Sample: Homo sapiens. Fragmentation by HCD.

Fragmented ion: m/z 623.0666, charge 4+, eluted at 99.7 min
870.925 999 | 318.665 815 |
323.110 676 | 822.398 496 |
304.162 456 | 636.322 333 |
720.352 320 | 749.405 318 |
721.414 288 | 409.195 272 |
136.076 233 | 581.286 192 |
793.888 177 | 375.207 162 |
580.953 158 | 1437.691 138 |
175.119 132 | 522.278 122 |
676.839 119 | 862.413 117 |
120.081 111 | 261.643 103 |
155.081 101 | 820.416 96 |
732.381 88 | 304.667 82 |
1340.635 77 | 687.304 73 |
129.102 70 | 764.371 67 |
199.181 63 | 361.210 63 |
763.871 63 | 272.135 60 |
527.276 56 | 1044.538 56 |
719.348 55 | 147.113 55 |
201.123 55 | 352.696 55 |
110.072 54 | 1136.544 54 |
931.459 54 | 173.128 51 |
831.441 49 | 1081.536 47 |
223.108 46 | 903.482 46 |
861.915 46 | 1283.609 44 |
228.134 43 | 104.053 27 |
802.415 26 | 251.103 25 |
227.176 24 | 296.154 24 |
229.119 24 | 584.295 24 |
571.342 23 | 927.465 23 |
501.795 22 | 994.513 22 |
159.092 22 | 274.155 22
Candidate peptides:
1) RDHINLPGFSGQNPLRGPNDER (99%)
Modifications: none | Chemical formula: C105H165N37O34 | Monoisotopic mass: 2488.2320 Da | Mass error: +2.1 ppm | Bonds covered: 14 of 21 | Protein: Purine nucleoside phosphorylase (PNP, P00491) | Location: 133-154 | Organism: Homo sapiens
Interpreted peaks: y1 (175.119); y2 (304.162); y6 (687.304); y9 2+ (527.276); y10 2+ (584.295); y12 2+ (676.839); y13 2+ (720.352); y14 2+ (793.888); y15 2+ (822.398); y16 2+ (870.925); y16 3+ (580.953); y17 2+ (927.465); b2 (272.135); b3 (409.195); b4 (522.278); b4 2+ (261.643); b5 (636.322); b5 2+ (318.665); b6 (749.405); b6 2+ (375.207); b8 (903.482); y16-H2O 2+ (861.915); y16-NH3 2+ (862.413); b6-NH3 (732.381); a6 (721.414); internal-PG (155.081); internal-IN (228.134); immonium H (110.072); immonium F (120.081); y16 3+ M+1 (581.286)